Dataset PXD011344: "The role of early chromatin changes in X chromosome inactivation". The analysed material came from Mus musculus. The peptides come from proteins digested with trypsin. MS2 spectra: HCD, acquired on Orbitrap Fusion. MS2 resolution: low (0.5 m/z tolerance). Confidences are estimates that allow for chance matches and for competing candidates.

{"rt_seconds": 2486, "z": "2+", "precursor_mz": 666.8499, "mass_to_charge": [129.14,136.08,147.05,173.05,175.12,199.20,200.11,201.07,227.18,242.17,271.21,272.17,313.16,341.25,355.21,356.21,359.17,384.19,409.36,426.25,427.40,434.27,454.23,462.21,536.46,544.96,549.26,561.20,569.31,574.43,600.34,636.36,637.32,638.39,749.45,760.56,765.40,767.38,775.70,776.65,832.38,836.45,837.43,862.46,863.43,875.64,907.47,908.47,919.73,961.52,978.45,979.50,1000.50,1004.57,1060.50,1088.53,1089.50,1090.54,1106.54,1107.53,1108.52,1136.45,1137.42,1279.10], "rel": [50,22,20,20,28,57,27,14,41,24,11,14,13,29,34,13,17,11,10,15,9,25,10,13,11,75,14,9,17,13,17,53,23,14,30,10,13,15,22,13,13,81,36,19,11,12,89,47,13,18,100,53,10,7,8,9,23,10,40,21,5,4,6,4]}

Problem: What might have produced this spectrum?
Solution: LLQAASLSDMQR (high, 99%)

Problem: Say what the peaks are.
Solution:
175.12: y(1)
199.20: a(2)
227.18: b(2)
355.21: b(3)
409.36: b(4)-NH3
426.25: b(4)
434.27: y(3)
454.23: y(8) 2+
544.96: y(10)-H2O 2+
549.26: y(4)
636.36: y(5)
637.32: y(5) isotope
749.45: y(6)
767.38: b(8)-NH3
836.45: y(7)
837.43: y(7) isotope
907.47: y(8)
908.47: y(8) isotope
978.45: y(9)
979.50: y(9) isotope
1088.53: y(10)-H2O
1089.50: y(10)-NH3
1090.54: y(10)-NH3 isotope
1106.54: y(10)
1107.53: y(10) isotope

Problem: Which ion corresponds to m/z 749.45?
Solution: m/z 749.45: y(6), the last 6 residues (LSDMQR), charge 1+.

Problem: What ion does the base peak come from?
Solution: At m/z 978.45: y(9), corresponding to the last 9 residues (AASLSDMQR), charge 1+.